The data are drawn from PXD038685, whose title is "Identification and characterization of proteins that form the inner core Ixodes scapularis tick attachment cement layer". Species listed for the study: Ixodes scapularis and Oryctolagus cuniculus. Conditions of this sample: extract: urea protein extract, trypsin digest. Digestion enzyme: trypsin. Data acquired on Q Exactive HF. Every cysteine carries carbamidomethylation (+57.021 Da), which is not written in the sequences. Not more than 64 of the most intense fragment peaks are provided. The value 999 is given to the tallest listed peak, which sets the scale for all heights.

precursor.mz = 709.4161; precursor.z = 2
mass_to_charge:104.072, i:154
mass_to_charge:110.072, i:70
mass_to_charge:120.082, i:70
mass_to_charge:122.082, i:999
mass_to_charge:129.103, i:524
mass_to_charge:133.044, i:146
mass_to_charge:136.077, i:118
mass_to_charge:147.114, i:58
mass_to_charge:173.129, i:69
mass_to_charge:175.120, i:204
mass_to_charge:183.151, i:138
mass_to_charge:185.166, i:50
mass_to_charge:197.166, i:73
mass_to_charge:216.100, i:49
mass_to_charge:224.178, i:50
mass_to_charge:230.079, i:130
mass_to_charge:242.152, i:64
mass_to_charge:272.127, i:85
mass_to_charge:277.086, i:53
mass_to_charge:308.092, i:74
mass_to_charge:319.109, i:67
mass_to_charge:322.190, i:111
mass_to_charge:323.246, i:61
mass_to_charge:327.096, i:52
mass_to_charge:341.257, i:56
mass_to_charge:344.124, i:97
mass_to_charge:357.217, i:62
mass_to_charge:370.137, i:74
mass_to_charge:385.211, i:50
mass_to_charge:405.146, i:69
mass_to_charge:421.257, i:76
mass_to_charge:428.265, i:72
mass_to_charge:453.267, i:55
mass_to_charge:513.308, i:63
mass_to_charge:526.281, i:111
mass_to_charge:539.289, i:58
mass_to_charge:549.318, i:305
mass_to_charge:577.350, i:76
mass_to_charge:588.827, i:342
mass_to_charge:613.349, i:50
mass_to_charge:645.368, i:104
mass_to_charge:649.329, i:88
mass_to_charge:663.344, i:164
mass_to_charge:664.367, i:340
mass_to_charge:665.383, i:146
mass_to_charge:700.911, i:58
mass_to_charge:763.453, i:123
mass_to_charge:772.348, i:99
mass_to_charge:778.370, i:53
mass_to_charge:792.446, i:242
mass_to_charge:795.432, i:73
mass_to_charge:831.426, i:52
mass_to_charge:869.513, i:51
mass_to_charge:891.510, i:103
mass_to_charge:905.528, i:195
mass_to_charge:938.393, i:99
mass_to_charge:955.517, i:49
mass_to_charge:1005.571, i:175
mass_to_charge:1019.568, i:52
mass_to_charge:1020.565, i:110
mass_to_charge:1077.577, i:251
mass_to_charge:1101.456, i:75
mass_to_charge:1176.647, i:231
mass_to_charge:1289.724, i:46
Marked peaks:
175.120	y1 +R
549.318	y4 +FQV
792.446	y6 +KD
905.528	y7 +I
453.267	y7^2+
1077.577	y9 +GD
539.289	y9^2+
1176.647	y10 +V
588.827	y10^2+
1289.724	y11 +I
645.368	y11^2+
341.257	b3 +KIV
513.308	b5 +GD
869.513	b8 +IKD
224.178	b2-18
323.246	b3-18
613.349	b11-18^2+
272.127	internal VGD
357.217	internal DIK
385.211	internal IVGD
120.082	Imm-F
Best candidate: KIVGDIKDFQVR - 99%
Measured neutral mass: 1416.818 Da
Probable co-eluting peptide: TGCYCDHGFFR, charge 2, m/z 710.29; its peaks: b3 319.109, y2 322.190, y4 526.281, y5 663.344, y6 778.370